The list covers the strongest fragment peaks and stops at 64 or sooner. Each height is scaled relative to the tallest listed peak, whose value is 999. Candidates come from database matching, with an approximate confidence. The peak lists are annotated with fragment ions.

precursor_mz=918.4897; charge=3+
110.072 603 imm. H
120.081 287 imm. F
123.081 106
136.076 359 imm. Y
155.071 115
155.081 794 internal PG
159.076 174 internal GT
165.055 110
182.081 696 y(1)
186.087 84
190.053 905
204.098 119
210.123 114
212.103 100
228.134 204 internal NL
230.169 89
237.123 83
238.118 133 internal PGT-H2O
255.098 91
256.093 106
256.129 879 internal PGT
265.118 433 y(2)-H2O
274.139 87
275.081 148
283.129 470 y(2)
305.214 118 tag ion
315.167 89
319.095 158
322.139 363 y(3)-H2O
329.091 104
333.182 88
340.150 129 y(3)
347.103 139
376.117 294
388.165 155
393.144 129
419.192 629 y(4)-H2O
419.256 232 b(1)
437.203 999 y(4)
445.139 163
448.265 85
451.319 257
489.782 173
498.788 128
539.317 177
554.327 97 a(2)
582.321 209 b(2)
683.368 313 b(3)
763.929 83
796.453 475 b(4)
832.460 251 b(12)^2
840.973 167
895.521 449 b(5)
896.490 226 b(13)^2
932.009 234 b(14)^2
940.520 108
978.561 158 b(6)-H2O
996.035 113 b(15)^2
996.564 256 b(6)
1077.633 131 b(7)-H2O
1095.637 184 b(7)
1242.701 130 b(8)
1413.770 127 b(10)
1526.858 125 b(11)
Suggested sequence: [TMTpro]-NYTLVTVFGNLHQAQLGGVPGTY, near certain
Elemental formula: C120[13C]7H194N30[15N]2O36
Calculated mass: 2752.4509 Da
Share of listed intensity explained: 70%
Backbone bonds with an ion: 18 of 22
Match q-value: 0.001
From protein: Nuclear pore complex protein Nup93 (NUP93, Q8N1F7)
Observed mass: 2752.447 Da
Peptide ends: one end was not made by the enzyme

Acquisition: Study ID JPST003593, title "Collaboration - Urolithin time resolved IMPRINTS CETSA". Source species: Homo sapiens. HEK293 cells treated, heat-challenged (IMPRINTS-CETSA), soluble proteins digested, TMT16-labelled, pooled and fractionated offline; fractions analysed by LC-MS/MS on a Q Exactive. Sample conditions: strain: HEK293; material: cells; fraction: 2. The peptides result from digestion with trypsin. For these measurements the instrument was Q Exactive and fragmentation was done by HCD.